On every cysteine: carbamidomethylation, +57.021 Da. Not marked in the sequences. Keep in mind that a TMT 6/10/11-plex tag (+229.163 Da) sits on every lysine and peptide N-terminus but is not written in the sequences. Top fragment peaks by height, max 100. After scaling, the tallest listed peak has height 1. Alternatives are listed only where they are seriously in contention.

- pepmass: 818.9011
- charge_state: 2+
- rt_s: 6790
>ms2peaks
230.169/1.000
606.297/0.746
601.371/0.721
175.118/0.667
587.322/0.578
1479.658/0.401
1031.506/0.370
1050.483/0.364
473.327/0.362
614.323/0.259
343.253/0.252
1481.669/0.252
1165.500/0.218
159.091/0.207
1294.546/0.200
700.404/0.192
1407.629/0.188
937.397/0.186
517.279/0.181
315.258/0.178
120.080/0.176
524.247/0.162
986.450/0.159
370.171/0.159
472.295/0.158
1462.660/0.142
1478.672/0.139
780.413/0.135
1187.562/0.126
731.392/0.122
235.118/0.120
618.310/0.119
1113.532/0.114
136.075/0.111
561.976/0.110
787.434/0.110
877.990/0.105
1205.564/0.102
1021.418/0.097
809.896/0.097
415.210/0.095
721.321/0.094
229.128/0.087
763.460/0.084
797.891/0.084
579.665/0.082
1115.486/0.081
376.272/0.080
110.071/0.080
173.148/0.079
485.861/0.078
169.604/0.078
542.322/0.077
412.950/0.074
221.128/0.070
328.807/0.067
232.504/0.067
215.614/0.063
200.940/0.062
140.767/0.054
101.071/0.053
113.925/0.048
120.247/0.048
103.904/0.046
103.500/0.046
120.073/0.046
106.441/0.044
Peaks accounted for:
* 175.118 = y1
* 606.297 = y5
* 721.321 = y6
* 937.397 = y8
* 1050.483 = y9
* 1165.500 = y10
* 1294.546 = y11
* 343.253 = b1
* 472.295 = b2
* 587.322 = b3
* 700.404 = b4
* 787.434 = b5
* 1031.506 = b7
* 1205.564 = b9
* 229.128 = y2-NH3
* 415.210 = y3-NH3
* 1187.562 = b9-H2O
* 315.258 = a1
* 809.896 = parent-H2O 2+
* 159.091 = imm W
* 230.169 = intact tag
Peptide: LEDISEDSSWAR
ID confidence: 99%
Theoretical neutral mass: 1635.7943 Da
Error: -4.1 ppm
Share of listed intensity explained: 50%
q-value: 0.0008
Source protein: Solute carrier family 5 member 2 (SLC5A2, A0ABI7Y3G9)
Species: Felis catus
Measured neutral mass: 1635.788 Da

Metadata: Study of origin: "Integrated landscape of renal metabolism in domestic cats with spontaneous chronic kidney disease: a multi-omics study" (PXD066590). Origin (species): Felis catus. Recorded for this sample: material: kidney cortex. Protease: trypsin. Measured on Orbitrap Fusion Lumos.